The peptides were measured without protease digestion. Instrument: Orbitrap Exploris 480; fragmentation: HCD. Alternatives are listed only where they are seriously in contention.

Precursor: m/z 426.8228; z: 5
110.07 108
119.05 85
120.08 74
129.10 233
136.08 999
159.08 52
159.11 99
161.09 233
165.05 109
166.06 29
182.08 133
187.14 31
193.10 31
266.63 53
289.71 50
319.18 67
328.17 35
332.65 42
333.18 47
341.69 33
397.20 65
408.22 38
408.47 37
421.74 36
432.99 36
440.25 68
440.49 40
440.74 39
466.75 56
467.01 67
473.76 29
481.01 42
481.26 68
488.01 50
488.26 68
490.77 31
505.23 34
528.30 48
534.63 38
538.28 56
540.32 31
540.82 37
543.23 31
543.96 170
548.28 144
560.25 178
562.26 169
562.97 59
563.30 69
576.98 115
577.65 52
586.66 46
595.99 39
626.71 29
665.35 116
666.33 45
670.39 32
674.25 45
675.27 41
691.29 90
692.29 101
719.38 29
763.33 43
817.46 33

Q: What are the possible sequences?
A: {"GGGRISHQSQDKKIHVYGY": "99%"}

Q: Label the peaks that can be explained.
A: 110.07 (immonium H); 136.08 (immonium Y); 182.08 (y1); 328.17 (b4); 333.18 (b7^2+); 397.20 (b8^2+); 440.25 (y7^2+); 528.30 (b6); 543.96 (b15^3+); 562.26 (b11^2+); 576.98 (b16^3+); 665.35 (b7)